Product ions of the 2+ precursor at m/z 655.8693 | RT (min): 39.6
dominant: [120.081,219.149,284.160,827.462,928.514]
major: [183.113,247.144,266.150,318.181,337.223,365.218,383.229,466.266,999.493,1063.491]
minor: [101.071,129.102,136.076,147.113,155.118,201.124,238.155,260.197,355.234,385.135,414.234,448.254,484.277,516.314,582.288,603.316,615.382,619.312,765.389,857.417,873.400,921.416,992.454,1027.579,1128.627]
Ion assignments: 101.07 Imm-Q, 129.10 y1-H2O, 147.11 y1, 155.12 a2, 183.11 b2, 201.12 int TV, 266.15 b3-H2O, 284.16 b3, 355.23 a4, 365.22 b4-H2O, 383.23 b4, 414.23 y8++, 466.27 b5-H2O, 484.28 b5, 516.31 y5, 582.29 int PDVAQA, 615.38 y6, 827.46 y8, 928.51 y9, 1027.58 y10, 1128.63 y11
Call: [+26.0157]-VGTVTPDVAQAVK, highly likely, 85%
PTMs: an acetaldehyde adduct on the N-terminus; Calculated mass: 1309.7242 Da; Bond coverage: 7 of 12; Protein match: Large ribosomal subunit protein uL1 (rplA, Q0K603); Protein's organism: Cupriavidus necator; Neutral mass: 1309.724 Da

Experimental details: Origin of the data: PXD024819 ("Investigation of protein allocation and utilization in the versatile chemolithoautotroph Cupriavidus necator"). Sample species: Cupriavidus necator H16. Recorded for this sample: strain: H16 (DSM 428); genome: GCA_000009285.2; material: whole cells; setting: chemostat steady state; medium: minimal medium, ammonium limitation (fructose carbon source); dilution rate: 0.20 per hour. Digestion protease: trypsin. Instrument used: Q Exactive HF. Fragmentation used: HCD.